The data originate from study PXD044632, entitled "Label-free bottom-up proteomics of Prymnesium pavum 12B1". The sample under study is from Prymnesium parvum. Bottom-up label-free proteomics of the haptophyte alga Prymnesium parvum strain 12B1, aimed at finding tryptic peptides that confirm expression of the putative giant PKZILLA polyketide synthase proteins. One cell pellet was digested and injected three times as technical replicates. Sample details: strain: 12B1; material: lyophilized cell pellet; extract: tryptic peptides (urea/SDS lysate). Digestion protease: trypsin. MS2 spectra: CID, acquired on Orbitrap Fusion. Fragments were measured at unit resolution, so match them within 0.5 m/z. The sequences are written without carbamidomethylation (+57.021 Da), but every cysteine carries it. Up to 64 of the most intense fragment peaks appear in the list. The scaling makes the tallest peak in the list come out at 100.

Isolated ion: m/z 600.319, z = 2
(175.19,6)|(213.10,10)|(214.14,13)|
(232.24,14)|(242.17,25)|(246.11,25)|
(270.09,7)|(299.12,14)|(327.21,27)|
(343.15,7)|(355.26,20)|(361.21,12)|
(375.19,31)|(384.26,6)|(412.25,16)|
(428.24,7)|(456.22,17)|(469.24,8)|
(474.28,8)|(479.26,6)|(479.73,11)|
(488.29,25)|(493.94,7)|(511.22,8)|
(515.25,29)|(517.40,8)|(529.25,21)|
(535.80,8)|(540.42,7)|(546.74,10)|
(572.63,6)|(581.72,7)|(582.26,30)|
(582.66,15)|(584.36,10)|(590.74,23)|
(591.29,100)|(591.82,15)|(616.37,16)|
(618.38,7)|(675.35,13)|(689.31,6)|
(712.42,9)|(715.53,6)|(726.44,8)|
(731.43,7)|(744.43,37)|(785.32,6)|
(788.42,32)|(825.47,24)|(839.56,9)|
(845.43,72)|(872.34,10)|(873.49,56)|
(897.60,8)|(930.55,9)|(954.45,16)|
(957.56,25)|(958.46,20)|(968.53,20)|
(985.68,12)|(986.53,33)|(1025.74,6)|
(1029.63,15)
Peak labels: 175.19 = y1 | 246.11 = y2 | 375.19 = y3 | 488.29 = y4 | 616.37 = y5 | 744.43 = y6 | 873.49 = y7 | 986.53 = y8 | 493.94 = y8(2+) | 529.25 = y9(2+) | 214.14 = b3 | 327.21 = b4 | 456.22 = b5 | 584.36 = b6 | 712.42 = b7 | 825.47 = b8 | 954.45 = b9 | 726.44 = y6-H2O | 968.53 = y8-H2O | 299.12 = a4 | 591.29 = precursor-H2O(2+)
Proposed peptide: AAALEQQLEAR
Confidence in the match: confident, 99%
Modifications: none | Formula: C50H86N16O18 | Monoisotopic mass: 1198.6306 Da | Bond coverage: 9 of 10 | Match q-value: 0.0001 | From protein: EGF-like domain-containing protein (AB1Y20_000135, A0AB34K4H1) | Residues: 727-737 | Measured neutral mass: 1198.623 Da | Residues whose order the peaks leave open: none